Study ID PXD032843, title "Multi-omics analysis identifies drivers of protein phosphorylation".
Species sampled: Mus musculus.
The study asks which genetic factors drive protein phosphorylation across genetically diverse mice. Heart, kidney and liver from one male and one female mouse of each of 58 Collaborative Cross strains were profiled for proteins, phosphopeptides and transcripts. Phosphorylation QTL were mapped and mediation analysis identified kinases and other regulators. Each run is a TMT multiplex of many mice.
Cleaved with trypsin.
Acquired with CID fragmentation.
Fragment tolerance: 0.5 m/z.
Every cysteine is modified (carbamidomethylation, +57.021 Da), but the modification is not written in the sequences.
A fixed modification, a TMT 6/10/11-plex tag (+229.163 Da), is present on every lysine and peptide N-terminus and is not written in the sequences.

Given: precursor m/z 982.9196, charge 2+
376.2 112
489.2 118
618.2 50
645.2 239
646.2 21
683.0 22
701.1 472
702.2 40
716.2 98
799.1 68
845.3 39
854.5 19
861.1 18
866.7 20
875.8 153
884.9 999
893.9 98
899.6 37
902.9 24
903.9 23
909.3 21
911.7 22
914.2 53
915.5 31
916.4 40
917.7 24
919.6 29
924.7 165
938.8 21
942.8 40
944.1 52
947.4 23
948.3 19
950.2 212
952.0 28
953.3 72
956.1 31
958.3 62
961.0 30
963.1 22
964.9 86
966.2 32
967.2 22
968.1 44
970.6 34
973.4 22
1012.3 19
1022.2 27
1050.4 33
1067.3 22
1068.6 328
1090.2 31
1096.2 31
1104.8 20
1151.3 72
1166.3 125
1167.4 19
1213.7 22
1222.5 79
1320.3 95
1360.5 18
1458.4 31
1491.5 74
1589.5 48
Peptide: SGDET(+79.97)PGS(+79.97)EAPGDK
Conf.: high, 99%
Other candidates: none in contention
Mods: phosphorylation on T5 and phosphorylation on S8
Molecular formula: C69[13C]8H125N17[15N]2O36P2
Calculated monoisotopic mass: 1963.8219 Da
Backbone bonds with an ion: 8 of 13
Order not shown by the fragments: S1-D3, P6-G7, P11-D13
Peak annotations:
376.2 112 y1
489.2 118 b3
618.2 50 b4
645.2 239 y4
646.2 21 y4 isotope
683.0 22 unknown
701.1 472 b5-H3PO4
702.2 40 b5-H3PO4 isotope
716.2 98 y5
799.1 68 b5
845.3 39 y6
854.5 19 unknown
861.1 18 unknown
866.7 20 unknown
875.8 153 unknown
884.9 999 unknown
893.9 98 unknown
899.6 37 unknown
902.9 24 unknown
903.9 23 unknown
909.3 21 unknown
911.7 22 unknown
914.2 53 y7-H3PO4
915.5 31 unknown
916.4 40 unknown
917.7 24 unknown
919.6 29 unknown
924.7 165 unknown
938.8 21 unknown
942.8 40 unknown
944.1 52 unknown
947.4 23 unknown
948.3 19 unknown
950.2 212 unknown
952.0 28 unknown
953.3 72 b7
956.1 31 unknown
958.3 62 unknown
961.0 30 unknown
963.1 22 unknown
964.9 86 unknown
966.2 32 unknown
967.2 22 unknown
968.1 44 unknown
970.6 34 unknown
973.4 22 unknown
1012.3 19 unknown
1022.2 27 b8-H3PO4
1050.4 33 unknown
1067.3 22 unknown
1068.6 328 y9-H3PO4
1090.2 31 unknown
1096.2 31 unknown
1104.8 20 unknown
1151.3 72 b9-H3PO4
1166.3 125 y9
1167.4 19 y9 isotope
1213.7 22 unknown
1222.5 79 b10-H3PO4
1320.3 95 b10
1360.5 18 unknown
1458.4 31 y11-H2O
1491.5 74 b13-H3PO4
1589.5 48 b13